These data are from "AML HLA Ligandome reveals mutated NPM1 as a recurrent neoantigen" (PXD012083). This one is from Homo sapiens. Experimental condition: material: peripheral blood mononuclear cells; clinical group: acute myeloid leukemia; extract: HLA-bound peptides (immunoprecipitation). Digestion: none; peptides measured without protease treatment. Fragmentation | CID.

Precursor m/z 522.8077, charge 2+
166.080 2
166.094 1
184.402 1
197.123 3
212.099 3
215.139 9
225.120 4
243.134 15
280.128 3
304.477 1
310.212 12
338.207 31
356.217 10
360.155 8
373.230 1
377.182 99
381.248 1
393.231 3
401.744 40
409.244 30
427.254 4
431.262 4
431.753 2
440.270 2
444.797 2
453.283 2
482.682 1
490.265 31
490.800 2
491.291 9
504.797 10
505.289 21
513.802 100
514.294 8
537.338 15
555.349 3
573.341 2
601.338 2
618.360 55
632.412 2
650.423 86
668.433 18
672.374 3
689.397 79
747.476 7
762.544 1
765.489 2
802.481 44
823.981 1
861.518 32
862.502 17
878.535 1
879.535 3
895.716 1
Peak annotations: 280.128 y2+ +NF, 377.182 y3+ +P, 490.265 y4+ +I, 618.360 y5+ +K, 689.397 y6+ +A, 802.481 y7+ +I, 401.744 y7++, 243.134 b2+ +EL, 356.217 b3+ +I, 427.254 b4+ +A, 555.349 b5+ +K, 668.433 b6+ +I, 765.489 b7+ +P, 879.535 b8+ +N, 440.270 b8++, 360.155 y3-NH3+, 601.338 y5-NH3+, 672.374 y6-NH3+, 393.231 y7-NH3++, 225.120 b2-H2O+, 338.207 b3-H2O+, 409.244 b4-H2O+, 537.338 b5-H2O+, 650.423 b6-H2O+, 747.476 b7-H2O+, 861.518 b8-H2O+, 862.502 b8-NH3+, 431.262 b8-H2O++, 431.753 b8-NH3++, 215.139 a2+, 513.802 precursor-H2O++, 514.294 precursor-NH3++, 453.283 internal-KIPN
Suggested sequence: ELIAKIPNF [near certain]
Modifications: none
Matched intensity: 91%
Cleavages seen: 7 of 8
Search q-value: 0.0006
Measured neutral mass: 1043.601 Da
Residues the ladder does not order: E1-L2